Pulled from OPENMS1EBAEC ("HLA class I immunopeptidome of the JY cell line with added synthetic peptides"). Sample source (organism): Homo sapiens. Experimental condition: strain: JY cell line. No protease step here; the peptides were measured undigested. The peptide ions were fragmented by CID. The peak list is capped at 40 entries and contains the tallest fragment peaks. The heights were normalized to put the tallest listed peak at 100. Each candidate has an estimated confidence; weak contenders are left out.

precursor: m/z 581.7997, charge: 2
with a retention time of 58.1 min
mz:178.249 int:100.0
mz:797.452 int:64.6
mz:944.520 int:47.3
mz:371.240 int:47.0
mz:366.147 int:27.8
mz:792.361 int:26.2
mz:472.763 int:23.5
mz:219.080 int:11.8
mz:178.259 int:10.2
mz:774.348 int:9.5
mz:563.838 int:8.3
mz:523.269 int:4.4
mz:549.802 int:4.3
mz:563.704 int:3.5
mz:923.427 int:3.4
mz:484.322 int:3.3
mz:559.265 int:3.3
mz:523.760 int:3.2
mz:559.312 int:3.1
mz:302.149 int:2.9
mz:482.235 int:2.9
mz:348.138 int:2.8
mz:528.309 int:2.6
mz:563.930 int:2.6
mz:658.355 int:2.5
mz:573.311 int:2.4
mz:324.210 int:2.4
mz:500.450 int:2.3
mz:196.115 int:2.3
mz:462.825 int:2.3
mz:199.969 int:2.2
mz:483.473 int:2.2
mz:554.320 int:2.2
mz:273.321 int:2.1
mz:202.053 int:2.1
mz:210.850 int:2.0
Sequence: AM(ox)FPDTIPRV
How sure: firm, 99%
Precursor error: -0.3 ppm
Share of listed intensity explained: 61%
Cleavages seen: 4 of 9
Protein's organism: Homo sapiens
Observed mass: 1161.585 Da
Stretches of unproven order: A1-M2, P4-T6, P8-V10
Explained peaks: b2 at 219.080, b3-CH4SO at 302.149, b3-H2O at 348.138, b3 at 366.147, y3 at 371.240, y8^2 at 472.763, y4 at 484.322, precursor-CH4SO^2 at 549.802, b7-H2O at 774.348, b7 at 792.361, y7 at 797.452, y8 at 944.520